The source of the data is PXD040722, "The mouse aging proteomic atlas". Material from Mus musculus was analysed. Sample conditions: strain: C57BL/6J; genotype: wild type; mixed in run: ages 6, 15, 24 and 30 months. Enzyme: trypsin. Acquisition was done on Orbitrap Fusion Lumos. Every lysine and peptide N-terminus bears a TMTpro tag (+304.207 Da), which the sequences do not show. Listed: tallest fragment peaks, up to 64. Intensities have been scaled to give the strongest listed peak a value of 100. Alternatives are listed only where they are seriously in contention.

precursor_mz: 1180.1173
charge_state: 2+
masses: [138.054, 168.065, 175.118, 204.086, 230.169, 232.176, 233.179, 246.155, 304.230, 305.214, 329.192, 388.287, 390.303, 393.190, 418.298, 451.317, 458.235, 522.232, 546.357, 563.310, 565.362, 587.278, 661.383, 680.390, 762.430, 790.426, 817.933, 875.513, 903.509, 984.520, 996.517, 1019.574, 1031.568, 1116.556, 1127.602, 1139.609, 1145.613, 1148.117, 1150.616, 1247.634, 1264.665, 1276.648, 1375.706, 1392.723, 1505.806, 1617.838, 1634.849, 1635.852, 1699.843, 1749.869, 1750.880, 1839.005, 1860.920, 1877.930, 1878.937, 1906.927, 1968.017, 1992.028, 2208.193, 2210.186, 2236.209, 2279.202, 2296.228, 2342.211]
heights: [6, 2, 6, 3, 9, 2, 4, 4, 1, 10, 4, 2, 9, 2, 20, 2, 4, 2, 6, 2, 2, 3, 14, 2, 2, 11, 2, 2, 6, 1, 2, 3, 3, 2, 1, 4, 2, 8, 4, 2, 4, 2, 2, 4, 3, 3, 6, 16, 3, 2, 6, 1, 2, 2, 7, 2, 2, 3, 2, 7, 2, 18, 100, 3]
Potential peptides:
1. LQDEIQNMKEEM[Oxidation]AR (99%)
Mods: oxidation on M12; Calculated mass: 2358.2169 Da; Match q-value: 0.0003; Source protein: Vimentin (Vim, P20152); Position in protein: 365-378; Observed mass: 2358.220 Da; Order not fixed by the main ion series: K9-E10
Fragment ions: [(418.298, "b1+"), (661.383, "b3+"), (790.426, "b4+"), (305.214, "whole tag"), (390.303, "a1+"), (1148.117, "precursor-CH4SO++"), (903.509, "b5+"), (175.118, "y1+"), (546.357, "b2+"), (1634.849, "y11-CH4SO+"), (458.235, "y4-CH4SO+"), (329.192, "y3-CH4SO+"), (1392.723, "y9-CH4SO+"), (246.155, "y2+"), (1264.665, "y8-CH4SO+"), (1150.616, "y7-CH4SO+"), (1505.806, "y10-CH4SO+"), (1031.568, "b6+"), (1019.574, "y6-CH4SO+"), (587.278, "y5-CH4SO+"), (1145.613, "b7+"), (393.190, "y3+"), (762.430, "a4+"), (1877.930, "y13-CH4SO+"), (1749.869, "y12-CH4SO+"), (875.513, "a5+"), (1276.648, "b8+"), (522.232, "y4+"), (1127.602, "b7-H2O+")]